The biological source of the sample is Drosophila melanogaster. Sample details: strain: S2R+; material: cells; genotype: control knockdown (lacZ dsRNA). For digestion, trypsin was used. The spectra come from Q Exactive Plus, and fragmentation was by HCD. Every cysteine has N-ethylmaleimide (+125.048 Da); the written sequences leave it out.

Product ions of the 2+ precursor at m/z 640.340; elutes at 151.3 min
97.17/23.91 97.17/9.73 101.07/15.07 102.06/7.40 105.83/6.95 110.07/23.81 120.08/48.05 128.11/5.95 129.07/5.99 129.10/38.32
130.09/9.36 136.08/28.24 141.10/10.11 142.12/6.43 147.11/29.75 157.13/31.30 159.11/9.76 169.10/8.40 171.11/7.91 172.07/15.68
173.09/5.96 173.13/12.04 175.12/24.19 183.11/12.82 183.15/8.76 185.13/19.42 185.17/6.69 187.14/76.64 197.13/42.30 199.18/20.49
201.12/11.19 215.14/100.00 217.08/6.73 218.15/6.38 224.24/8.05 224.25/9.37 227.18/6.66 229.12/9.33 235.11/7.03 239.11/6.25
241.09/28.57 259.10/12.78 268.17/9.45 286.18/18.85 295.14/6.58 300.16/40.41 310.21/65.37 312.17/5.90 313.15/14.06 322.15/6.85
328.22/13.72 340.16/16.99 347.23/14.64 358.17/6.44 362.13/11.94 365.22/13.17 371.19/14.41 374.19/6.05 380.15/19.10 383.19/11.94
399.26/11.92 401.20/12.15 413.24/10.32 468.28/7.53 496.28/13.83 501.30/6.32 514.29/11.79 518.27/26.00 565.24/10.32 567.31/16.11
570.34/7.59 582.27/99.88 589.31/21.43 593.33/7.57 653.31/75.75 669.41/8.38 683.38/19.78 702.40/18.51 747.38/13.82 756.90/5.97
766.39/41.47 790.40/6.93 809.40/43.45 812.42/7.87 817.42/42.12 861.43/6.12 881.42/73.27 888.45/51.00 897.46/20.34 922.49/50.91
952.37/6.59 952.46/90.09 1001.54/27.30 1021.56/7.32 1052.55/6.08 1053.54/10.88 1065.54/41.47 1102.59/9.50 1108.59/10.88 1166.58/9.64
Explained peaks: 215.14 = b2, 582.27 = y4, 952.46 = y8, 187.14 = a2, 653.31 = y5, 881.42 = y7, 310.21 = b3-H2O, 888.45 = y8-CH4SO, 197.13 = b2-H2O, 817.42 = y7-CH4SO, 766.39 = y6, 1065.54 = y9, 300.16 = internal IAD, 157.13 = internal IA-CO, 136.08 = imm. Y, 1001.54 = y9-CH4SO, 518.27 = y4-CH4SO, 175.12 = y1, 589.31 = y5-CH4SO, 185.13 = internal IA, 286.18 = internal TIA, 702.40 = y6-CH4SO, 371.19 = internal ADLA, 496.28 = b5-H2O, 328.22 = b3, 401.20 = internal TIAD, 399.26 = b4, 514.29 = b5, 201.12 = internal DL-CO, 413.24 = internal IADL, 565.24 = y4-NH3, 141.10 = internal AP-CO, 1166.58 = y10, 1102.59 = y10-CH4SO, 268.17 = internal TIA-H2O, 229.12 = internal DL, 169.10 = internal AP
Sequence: ITIADLAPM[Oxidation]YR (0.99)
Chemical formula: C57H94N14O17S
Monoisotopic mass: 1278.6642 Da
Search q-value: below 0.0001
Species: Drosophila melanogaster
Stretches of unproven order: P8-Y10